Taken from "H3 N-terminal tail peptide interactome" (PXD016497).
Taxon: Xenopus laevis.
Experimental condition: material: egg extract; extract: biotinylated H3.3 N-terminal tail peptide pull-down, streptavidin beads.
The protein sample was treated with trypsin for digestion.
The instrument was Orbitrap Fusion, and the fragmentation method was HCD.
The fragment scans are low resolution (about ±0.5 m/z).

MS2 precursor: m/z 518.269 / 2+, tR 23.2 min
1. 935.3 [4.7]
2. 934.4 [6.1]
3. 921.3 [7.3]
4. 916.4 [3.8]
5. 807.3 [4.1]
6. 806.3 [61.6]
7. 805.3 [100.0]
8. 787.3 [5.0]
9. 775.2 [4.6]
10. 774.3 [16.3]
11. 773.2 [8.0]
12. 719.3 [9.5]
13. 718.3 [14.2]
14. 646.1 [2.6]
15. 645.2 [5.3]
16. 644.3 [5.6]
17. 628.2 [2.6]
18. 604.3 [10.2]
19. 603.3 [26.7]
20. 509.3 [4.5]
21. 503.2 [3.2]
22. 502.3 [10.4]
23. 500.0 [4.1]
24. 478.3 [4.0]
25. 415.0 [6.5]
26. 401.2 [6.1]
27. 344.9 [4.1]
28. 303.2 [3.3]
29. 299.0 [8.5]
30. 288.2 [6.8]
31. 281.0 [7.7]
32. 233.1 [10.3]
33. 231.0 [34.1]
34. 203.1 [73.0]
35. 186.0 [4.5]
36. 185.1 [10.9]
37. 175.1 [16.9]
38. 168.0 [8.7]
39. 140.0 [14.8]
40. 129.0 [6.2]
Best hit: TESDTTLIR
ID confidence: 0.99
Not ruled out: nothing close
PTMs: none
Elemental formula: C42H74N12O18
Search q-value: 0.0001
Protein: T-complex protein 1 subunit zeta (cct6a.L, A0A1L8HG76)
Taxon: Xenopus laevis
Neutral mass: 1034.523 Da
Order taken from the database: none
Explained peaks: {"805.3": "y(7)", "203.1": "a(2)", "806.3": "y(7) isotope", "231.0": "b(2)", "603.3": "y(5)", "175.1": "y(1)", "718.3": "y(6)", "502.3": "y(4)", "604.3": "y(5) isotope", "288.2": "y(2)", "415.0": "b(4)-H2O", "934.4": "y(8)", "401.2": "y(3)", "787.3": "y(7)-H2O", "509.3": "precursor-H2O++", "916.4": "y(8)-H2O", "503.2": "y(4) isotope"}